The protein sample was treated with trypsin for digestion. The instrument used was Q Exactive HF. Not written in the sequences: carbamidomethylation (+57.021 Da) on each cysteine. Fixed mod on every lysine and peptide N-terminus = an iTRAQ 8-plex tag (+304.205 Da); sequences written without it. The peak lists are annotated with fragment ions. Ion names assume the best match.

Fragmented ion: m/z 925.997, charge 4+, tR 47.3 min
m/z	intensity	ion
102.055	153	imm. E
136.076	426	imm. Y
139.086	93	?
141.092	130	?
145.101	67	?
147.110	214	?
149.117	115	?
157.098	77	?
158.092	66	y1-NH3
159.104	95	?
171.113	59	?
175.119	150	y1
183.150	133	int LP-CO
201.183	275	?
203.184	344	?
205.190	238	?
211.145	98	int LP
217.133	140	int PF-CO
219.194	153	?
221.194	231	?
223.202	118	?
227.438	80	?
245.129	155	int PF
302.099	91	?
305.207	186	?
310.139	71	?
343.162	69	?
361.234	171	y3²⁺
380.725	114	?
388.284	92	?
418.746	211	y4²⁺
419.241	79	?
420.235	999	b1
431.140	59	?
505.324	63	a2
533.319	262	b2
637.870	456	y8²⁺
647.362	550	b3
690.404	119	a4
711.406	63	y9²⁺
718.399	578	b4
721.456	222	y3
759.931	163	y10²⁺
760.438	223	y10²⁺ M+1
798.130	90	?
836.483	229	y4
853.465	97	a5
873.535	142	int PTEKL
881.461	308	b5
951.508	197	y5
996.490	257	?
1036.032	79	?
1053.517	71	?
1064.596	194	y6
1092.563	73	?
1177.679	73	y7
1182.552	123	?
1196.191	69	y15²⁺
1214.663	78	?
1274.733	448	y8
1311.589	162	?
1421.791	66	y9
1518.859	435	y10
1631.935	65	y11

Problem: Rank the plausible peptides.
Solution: DINAYNGEEPTEKLPFPIIDDKNR [confident]

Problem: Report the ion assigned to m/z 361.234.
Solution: The ion at m/z 361.234 is y3²⁺, corresponding to the last 3 residues (KNR), charge 2+.

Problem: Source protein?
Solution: Thioredoxin domain-containing protein (A0A8C2R650), residues 210 to 233 (not unique: other genes encoding it, 4).

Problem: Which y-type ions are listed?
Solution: y1, y3, y4, y5, y6, y7, y8, y9, y10, y11 and y15.

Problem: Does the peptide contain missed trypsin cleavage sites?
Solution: missed=2; after K13 and K22.